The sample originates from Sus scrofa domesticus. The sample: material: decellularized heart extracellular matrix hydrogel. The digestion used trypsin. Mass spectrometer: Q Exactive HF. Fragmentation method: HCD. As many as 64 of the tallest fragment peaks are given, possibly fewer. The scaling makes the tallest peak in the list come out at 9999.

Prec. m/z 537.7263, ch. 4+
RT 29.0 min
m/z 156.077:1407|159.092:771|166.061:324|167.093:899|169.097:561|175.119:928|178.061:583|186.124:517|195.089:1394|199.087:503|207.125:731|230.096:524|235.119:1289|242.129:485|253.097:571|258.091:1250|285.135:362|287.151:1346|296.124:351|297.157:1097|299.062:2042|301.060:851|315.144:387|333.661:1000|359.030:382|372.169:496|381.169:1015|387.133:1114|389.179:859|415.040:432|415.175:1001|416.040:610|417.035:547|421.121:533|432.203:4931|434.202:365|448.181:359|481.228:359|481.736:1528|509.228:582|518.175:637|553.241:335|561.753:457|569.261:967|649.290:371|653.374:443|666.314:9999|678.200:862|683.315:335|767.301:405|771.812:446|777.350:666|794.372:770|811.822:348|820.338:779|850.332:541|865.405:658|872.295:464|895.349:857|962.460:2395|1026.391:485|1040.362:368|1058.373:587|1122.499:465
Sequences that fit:
1. [Carbamidomethyl]-AWGHPC[Carbamidomethyl]EMC[Carbamidomethyl]PAQPHPC[Carbamidomethyl]R [moderate]
2. AWGH[Carbamidomethyl]PC[Carbamidomethyl]EMC[Carbamidomethyl]PAQPHPC[Carbamidomethyl]R [very low]
Too few site-determining ions to place the modification firmly.
Observed mass: 2146.876 Da
Assigned peaks (first sequence):
159.092 → W immonium
167.093 → internal GH-28
169.097 → internal PA
175.119 → y1
195.089 → internal GH
207.125 → internal HP-28
230.096 → internal PC[Carbamidomethyl]-28
235.119 → internal HP
258.091 → internal PC[Carbamidomethyl]
285.135 → y4^2
287.151 → a2
297.157 → internal PAQ
315.144 → b2
333.661 → y5^2
372.169 → b3
381.169 → internal WGH
387.133 → internal PC[Carbamidomethyl]E
389.179 → y6-17^2
415.175 → y3-17
421.121 → internal C[Carbamidomethyl]EM
432.203 → y3
448.181 → b7^2
481.228 → a4
481.736 → y8^2
509.228 → b4
518.175 → internal PC[Carbamidomethyl]EM
553.241 → y9-17^2
561.753 → y9^2
569.261 → y4
649.290 → y5-17
666.314 → y5
678.200 → internal PC[Carbamidomethyl]EMC[Carbamidomethyl]
771.812 → y12^2
777.350 → y6-17
794.372 → y6
811.822 → y13-17^2
820.338 → y13^2
850.332 → b14-17^2
865.405 → y7
895.349 → b7
962.460 → y8
1026.391 → b8
1122.499 → y9